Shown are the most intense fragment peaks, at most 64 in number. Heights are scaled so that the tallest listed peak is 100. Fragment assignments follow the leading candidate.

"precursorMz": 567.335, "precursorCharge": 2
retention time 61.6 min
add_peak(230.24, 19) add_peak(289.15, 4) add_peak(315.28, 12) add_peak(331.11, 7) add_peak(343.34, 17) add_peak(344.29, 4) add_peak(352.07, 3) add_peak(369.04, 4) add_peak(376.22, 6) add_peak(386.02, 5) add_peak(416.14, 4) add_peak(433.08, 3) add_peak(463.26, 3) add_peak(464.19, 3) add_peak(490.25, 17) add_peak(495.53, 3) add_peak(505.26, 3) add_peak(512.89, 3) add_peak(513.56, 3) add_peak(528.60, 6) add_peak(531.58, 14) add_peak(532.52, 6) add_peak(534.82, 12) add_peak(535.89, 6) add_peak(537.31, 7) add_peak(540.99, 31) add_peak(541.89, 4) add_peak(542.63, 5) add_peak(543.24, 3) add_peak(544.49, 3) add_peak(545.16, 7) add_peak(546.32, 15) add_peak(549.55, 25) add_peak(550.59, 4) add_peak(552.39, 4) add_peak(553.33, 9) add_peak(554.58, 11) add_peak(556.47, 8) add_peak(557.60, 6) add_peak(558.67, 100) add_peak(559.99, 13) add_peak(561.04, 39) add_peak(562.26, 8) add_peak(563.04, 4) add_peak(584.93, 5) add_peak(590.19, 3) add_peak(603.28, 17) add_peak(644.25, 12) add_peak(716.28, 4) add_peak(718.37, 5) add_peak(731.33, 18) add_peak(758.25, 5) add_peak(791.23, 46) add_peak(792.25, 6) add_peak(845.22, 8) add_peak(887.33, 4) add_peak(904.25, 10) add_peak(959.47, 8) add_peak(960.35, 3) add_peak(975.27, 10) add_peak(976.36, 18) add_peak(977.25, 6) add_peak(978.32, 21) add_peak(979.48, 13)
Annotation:
* 289.15 = y2
* 315.28 = a1
* 343.34 = b1
* 386.02 = y3-NH3
* 490.25 = b2
* 558.67 = p-H2O++
* 603.28 = b3
* 644.25 = y5
* 731.33 = b4
* 791.23 = y6
* 792.25 = y6 M+1
* 959.47 = b6
* 960.35 = b6 M+1
Candidates:
1. [+229.1629]-IFLQNNR [99%]
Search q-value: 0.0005 | Organism: Mus musculus | Measured neutral mass: 1132.655 Da | Order not shown by the fragments: none

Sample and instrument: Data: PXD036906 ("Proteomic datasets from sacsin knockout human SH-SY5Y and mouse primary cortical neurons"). The analysed material came from Mus musculus. The proteins had been digested by trypsin. Precursor fragmentation: CID. MS2 resolution: low (0.5 m/z tolerance).